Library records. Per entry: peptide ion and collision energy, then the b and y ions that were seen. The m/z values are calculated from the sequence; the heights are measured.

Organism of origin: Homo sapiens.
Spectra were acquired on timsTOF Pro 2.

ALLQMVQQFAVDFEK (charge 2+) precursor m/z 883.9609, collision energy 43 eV
298.213 / 999 [b3]
423.224 / 292 [y3]
426.271 / 345 [b4]
538.251 / 631 [y4]
557.312 / 280 [b5]
637.319 / 333 [y5]
656.380 / 298 [b6]
708.356 / 724 [y6]
784.439 / 415 [b7]
855.425 / 461 [y7]
912.497 / 53 [b8]
983.483 / 444 [y8]
1059.566 / 327 [b9]
1111.542 / 321 [y9]
1210.610 / 386 [y10]
1341.651 / 251 [y11]

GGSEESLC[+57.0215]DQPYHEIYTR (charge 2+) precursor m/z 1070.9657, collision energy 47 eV
439.230 / 999 [y3]
547.199 / 495 [b6]
681.357 / 528 [y5]
818.416 / 363 [y6]
935.341 / 603 [b9]
1063.400 / 281 [b10]
1078.532 / 405 [y8]

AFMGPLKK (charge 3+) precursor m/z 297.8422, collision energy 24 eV
275.208 / 857 [y2]
350.153 / 284 [b3]
388.292 / 168 [y3]
407.175 / 43 [b4]
485.345 / 379 [y4]
542.366 / 999 [y5]
673.407 / 839 [y6]

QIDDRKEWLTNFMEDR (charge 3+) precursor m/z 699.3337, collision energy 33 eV
290.146 / 353 [y2]
357.177 / 999 [b3]
419.188 / 364 [y3]
443.225 / 364 [b7^2]
456.698 / 705 [y7^2]
513.240 / 576 [y8^2]
536.265 / 540 [b8^2]
550.229 / 552 [y4]
592.807 / 664 [b9^2]
628.305 / 617 [b5]
643.330 / 676 [b10^2]
697.297 / 341 [y5]
700.352 / 664 [b11^2]
734.848 / 605 [y11^2]
756.400 / 435 [b6]
811.340 / 435 [y6]
812.899 / 317 [y12^2]
870.412 / 294 [y13^2]
885.442 / 212 [b7]
903.928 / 329 [b14^2]
912.388 / 594 [y7]
927.926 / 441 [y14^2]
961.441 / 494 [b15^2]
984.468 / 53 [y15^2]
1025.472 / 640 [y8]
1071.522 / 259 [b8]
1211.551 / 106 [y9]